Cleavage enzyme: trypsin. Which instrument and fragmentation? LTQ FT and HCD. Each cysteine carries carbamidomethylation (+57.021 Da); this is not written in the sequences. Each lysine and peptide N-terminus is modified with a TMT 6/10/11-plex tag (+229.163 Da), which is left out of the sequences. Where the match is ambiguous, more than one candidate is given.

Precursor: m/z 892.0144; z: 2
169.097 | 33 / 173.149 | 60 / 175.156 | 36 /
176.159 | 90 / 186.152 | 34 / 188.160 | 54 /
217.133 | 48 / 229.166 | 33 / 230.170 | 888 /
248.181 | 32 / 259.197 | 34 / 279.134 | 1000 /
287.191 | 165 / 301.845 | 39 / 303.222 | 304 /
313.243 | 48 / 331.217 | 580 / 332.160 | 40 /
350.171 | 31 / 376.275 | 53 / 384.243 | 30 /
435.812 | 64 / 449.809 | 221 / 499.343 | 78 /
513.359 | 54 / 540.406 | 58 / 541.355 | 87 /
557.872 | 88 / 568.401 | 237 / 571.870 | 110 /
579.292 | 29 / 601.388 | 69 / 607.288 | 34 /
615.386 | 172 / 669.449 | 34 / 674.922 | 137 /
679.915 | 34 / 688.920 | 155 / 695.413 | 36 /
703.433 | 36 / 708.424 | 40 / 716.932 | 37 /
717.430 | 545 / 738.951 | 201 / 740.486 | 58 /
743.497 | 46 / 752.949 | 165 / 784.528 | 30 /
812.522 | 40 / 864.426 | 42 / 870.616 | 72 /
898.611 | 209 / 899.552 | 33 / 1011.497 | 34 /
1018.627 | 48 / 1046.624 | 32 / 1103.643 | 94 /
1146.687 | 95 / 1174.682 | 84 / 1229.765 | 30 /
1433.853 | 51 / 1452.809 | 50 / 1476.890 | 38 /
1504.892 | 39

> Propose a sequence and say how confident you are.
TPLKPFSFGAPY
Match probability: 0.99
Not ruled out: n/a

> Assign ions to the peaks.
- 279.134: y2 +PY
- 350.171: y3 +A
- 1452.809: y11
- 331.217: b1 +T
- 541.355: b3 +PL
- 898.611: b4 +K
- 571.870: b6++ +PF
- 1229.765: b7 +S
- 615.386: b7++
- 688.920: b8++ +F
- 1433.853: b9 +G
- 717.430: b9++
- 1504.892: b10 +A
- 752.949: b10++
- 332.160: y3-H2O
- 679.915: b8-H2O++
- 708.424: b9-H2O++
- 303.222: a1
- 513.359: a3
- 870.616: a4
- 1476.890: a10
- 169.097: internal AP
- 568.401: internal PLK
- 607.288: internal PFSFGA
- 812.522: internal PLKPF
- 899.552: internal PLKPFS
- 230.170: whole tag

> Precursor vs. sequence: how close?
Calculated m/z: 892.0134; error: +1.2 ppm.

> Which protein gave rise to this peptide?
Hemocyanin type 1 (A0A7R6RYX0), residues 1930 to 1941.

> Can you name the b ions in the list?
b1, b3, b4, b6, b7, b8, b9 and b10.

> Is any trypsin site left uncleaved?
None were missed.